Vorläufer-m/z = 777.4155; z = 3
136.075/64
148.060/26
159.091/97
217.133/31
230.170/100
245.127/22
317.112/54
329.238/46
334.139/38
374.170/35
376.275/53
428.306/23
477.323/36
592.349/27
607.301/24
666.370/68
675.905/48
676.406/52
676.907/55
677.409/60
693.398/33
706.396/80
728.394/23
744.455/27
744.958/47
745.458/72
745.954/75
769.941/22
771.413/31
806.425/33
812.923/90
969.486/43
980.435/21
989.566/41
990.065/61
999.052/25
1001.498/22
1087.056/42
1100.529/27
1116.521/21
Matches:
* (+229.16)-VVYDISSK(+229.16)PPSTIEWE and a sodium ion in place of a proton (+21.982 Da), position not fixed by the fragments (40%)
Measured neutral mass: 2329.225 Da
Assignments:
m/z 136.075: imm(Y)
m/z 148.060: y1
m/z 159.091: imm(W)
m/z 230.170: intact tag
m/z 329.238: b1
m/z 334.139: y2
m/z 428.306: b2
m/z 675.905: b8++
m/z 676.406: b8++ isotope
m/z 676.907: b8++ 2nd isotope
m/z 677.409: b8++ 3rd isotope
m/z 706.396: b4
m/z 771.413: precursor-H2O+++
m/z 812.923: y12++
m/z 980.435: y8
m/z 999.052: b14++
m/z 1001.498: y15++

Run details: The sample under study is from Oceanidesulfovibrio marinus. Sample conditions: run type: fraction series; strain: CS1; material: cells. The proteins had been digested by trypsin. Mass spectrometer: Q Exactive Plus. Fragmentation method: HCD.